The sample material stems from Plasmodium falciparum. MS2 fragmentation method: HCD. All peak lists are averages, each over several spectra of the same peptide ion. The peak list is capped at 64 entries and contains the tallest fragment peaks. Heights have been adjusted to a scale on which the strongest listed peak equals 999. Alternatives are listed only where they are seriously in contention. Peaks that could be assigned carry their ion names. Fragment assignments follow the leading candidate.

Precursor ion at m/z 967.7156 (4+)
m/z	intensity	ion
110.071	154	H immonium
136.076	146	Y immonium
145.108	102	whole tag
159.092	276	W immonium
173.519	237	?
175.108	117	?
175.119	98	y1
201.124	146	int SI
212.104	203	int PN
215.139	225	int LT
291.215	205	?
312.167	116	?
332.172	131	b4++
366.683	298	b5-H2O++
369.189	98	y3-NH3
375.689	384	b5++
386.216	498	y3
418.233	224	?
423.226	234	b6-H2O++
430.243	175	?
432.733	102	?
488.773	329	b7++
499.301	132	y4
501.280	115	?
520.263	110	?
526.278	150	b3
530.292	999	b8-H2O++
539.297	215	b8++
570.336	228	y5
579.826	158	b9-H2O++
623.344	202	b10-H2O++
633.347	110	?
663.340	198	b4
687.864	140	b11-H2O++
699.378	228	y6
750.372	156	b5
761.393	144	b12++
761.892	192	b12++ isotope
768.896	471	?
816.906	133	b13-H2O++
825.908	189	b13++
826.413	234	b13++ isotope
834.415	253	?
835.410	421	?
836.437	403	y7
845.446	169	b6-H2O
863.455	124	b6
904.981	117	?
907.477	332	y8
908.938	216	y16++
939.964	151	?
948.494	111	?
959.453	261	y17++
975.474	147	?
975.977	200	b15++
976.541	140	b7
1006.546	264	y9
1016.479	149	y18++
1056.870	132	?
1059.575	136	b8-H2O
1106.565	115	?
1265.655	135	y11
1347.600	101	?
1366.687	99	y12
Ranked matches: {"(+144.10)-YFAHSILTVSEEEWNTGETYTC(+57.02)VVAHEALPNR": "99%"}
Mods: an iTRAQ 4-plex tag on the N-terminus and carbamidomethylation on C22; Intensity explained: 73%; Backbone bonds with an ion: 21 of 31; Residues the ladder does not order: Y1-A3, V9-E12, G17-Y20, C22-V23, P30-N31